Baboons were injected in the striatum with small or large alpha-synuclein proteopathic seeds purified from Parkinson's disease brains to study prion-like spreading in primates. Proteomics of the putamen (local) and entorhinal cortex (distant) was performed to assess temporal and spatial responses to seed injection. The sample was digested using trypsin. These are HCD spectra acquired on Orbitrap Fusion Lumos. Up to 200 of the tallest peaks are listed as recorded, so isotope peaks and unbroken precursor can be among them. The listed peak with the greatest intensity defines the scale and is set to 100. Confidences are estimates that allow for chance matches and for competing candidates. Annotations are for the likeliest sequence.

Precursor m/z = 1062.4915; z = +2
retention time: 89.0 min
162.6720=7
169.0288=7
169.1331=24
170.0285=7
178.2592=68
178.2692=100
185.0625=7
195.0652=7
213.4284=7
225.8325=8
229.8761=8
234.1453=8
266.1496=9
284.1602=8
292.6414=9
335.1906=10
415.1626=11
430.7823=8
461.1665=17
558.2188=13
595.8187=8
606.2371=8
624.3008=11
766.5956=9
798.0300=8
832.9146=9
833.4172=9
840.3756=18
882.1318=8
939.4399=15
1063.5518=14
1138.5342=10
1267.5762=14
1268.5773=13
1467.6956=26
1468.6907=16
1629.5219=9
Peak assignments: 234.1453 (y2+) | 266.1496 (int. PVS-H2O) | 284.1602 (int. PVS) | 335.1906 (y3+) | 461.1665 (b4+) | 558.2188 (b5+) | 624.3008 (y6+) | 840.3756 (y8+) | 939.4399 (y9+) | 1138.5342 (y11+) | 1267.5762 (y12+) | 1268.5773 (y12+ iso1) | 1467.6956 (y14+) | 1468.6907 (y14+ iso1)
Rank 1: [Gln->pyro-Glu]-QDSFPVSLEQAVTDSAMTSK
Probability correct: 99%
Modifications: cyclisation to pyroglutamate on the N-terminus
Explained intensity: 34%
Cleavages seen: 10 of 19
Protein: Microtubule-associated protein (MAP2, A0A8I5R684)
Protein positions: 578-597
Observed mass: 2122.968 Da